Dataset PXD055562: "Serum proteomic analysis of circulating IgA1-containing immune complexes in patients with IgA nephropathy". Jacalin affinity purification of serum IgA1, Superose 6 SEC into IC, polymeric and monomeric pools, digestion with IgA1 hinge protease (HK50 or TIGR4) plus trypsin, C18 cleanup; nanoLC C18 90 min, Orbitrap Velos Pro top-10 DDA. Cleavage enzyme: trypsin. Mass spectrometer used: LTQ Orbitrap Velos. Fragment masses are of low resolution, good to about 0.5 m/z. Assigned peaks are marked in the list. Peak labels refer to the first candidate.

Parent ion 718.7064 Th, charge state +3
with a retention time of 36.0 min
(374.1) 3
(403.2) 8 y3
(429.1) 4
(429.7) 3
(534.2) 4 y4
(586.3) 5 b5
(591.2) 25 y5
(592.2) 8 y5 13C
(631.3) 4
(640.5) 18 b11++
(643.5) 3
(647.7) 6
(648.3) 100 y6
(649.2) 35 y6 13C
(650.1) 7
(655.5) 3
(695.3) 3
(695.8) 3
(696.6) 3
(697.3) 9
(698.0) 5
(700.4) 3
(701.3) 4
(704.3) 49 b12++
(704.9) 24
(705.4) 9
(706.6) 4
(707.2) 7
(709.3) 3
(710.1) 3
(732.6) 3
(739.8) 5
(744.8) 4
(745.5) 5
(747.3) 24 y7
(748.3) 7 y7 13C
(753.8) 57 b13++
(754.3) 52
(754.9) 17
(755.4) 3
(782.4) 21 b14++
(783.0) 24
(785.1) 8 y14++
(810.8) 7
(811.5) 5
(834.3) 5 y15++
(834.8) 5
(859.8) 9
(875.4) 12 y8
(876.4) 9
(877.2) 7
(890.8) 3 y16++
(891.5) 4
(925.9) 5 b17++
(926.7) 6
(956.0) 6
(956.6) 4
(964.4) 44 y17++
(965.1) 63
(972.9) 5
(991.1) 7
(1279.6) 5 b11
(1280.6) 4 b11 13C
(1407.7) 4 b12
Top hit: IIFLVHPDQSEQVGGMVER - near certain, 99%
Bond coverage: 11 of 18; Neutral mass: 2153.097 Da; Specificity: one end was not made by the enzyme